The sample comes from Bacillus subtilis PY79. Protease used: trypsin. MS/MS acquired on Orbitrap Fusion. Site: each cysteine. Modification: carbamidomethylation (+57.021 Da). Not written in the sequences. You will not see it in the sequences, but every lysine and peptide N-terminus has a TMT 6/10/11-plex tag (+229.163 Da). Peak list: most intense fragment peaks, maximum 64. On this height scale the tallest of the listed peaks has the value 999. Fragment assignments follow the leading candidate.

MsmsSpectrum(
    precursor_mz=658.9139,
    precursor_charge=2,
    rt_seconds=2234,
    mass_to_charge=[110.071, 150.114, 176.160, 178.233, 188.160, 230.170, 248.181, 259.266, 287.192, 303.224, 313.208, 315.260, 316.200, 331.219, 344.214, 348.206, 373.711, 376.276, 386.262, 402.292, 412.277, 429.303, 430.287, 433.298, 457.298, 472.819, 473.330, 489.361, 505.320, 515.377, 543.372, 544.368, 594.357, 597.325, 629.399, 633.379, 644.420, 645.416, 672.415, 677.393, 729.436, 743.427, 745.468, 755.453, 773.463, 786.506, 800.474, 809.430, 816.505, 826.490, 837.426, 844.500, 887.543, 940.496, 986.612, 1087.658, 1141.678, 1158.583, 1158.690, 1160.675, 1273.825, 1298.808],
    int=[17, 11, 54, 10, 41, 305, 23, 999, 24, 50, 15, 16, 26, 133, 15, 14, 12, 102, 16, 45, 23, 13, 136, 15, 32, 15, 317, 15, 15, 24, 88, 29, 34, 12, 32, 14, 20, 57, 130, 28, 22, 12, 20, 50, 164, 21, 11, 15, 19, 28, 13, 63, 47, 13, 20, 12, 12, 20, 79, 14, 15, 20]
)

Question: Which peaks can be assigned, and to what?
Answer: 230.170 -> cleaved tag; 303.224 -> a1+; 331.219 -> b1+; 376.276 -> y1+; 402.292 -> a2+; 412.277 -> b2-H2O+; 430.287 -> b2+; 473.330 -> y2+; 515.377 -> a3+; 543.372 -> b3+; 544.368 -> y3+; 644.420 -> a4+; 645.416 -> y4+; 672.415 -> b4+; 745.468 -> a5+; 755.453 -> b5-H2O+; 773.463 -> b5+; 816.505 -> a6+; 826.490 -> b6-H2O+; 844.500 -> b6+; 887.543 -> y6+; 986.612 -> y7+

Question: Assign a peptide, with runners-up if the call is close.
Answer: TVIETAPK
Est. probability: 99%

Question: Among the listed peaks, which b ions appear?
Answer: b1, b2, b3, b4, b5 and b6.

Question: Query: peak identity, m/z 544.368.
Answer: Identity of m/z 544.368: y3+ - the last 3 residues (APK), charge 1+.

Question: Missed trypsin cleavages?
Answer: None.